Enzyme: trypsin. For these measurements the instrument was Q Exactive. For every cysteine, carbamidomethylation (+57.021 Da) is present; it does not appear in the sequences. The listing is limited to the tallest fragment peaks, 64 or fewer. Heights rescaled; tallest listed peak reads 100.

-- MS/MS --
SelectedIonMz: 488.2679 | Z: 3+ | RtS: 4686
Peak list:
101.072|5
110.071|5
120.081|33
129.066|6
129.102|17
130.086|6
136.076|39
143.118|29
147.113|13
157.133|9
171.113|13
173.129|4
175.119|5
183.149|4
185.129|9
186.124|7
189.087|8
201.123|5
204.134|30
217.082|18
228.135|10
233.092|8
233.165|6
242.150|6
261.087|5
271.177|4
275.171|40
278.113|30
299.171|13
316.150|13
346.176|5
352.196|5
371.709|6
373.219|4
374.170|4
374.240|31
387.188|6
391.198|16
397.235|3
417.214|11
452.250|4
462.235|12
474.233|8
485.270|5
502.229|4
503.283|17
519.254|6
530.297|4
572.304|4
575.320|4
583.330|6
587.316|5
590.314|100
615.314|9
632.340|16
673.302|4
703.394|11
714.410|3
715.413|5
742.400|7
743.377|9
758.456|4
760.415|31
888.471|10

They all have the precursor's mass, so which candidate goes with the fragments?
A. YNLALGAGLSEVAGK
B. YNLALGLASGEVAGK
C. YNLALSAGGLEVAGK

Option: A; peptide: YNLALGAGLSEVAGK. Ion types: b and y; matched: 14 for A, 11 for B and 10 for C.

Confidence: confident
Assigned peaks: 101.072 is internal-GA-28, 129.066 is internal-GA, 129.102 is y1-18, 130.086 is y1-17, 136.076 is imm(Y), 143.118 is internal-LG-28, 147.113 is y1, 157.133 is internal-LA-28, 171.113 is internal-LG, 173.129 is internal-LS-28, 185.129 is internal-LA, 186.124 is y2-18, 189.087 is internal-SE-28, 201.123 is internal-LS, 204.134 is y2, 217.082 is internal-SE, 228.135 is internal-NL, 242.150 is internal-ALG, 261.087 is b2-17, 275.171 is y3, 278.113 is b2, 299.171 is internal-NLA, 316.150 is internal-SEV, 371.709 is y8-18^2, 374.170 is b3-17, 374.240 is y4, 387.188 is internal-GLSE, 391.198 is b3, 462.235 is b4, 485.270 is y5-18, 503.283 is y5, 572.304 is y6-18, 575.320 is b5, 590.314 is y6, 615.314 is b6-17, 632.340 is b6, 703.394 is y7, 743.377 is b8-17, 760.415 is y8, 888.471 is y10